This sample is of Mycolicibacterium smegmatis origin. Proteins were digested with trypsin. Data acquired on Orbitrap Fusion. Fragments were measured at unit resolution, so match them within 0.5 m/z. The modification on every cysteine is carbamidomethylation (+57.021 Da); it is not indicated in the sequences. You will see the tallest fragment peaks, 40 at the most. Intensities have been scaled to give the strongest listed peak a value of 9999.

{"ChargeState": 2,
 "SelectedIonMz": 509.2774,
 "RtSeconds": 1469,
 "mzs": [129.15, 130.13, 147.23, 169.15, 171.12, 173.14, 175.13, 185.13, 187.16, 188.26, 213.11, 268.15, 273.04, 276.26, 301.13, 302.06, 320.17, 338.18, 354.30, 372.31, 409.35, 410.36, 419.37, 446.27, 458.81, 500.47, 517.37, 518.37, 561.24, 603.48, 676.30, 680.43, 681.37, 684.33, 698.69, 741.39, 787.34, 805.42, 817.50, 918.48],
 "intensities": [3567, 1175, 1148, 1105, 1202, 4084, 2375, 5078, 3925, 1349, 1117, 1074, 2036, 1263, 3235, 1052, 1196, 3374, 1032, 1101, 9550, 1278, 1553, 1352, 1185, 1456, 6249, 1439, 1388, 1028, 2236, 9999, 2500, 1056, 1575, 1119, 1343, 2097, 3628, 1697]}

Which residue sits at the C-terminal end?
R, arginine.

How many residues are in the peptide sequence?
It has 9 residues.

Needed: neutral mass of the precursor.
Mass (neutral) 1016.540 Da, computed as (m/z − 1.00728) × 2.

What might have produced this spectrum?
- TVHYALASR (0.99)

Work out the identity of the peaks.
y6 680.43; y7++ 409.35; y5 517.37; a2 173.14; y7 817.50; b3 338.18; y6 isotope 681.37; y1 175.13; parent-H2O++ 500.47; y5 isotope 518.37; y4 446.27; b3-H2O 320.17; y8++ 458.81

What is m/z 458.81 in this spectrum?
m/z 458.81: y8++, the last 8 residues (VHYALASR), charge 2+.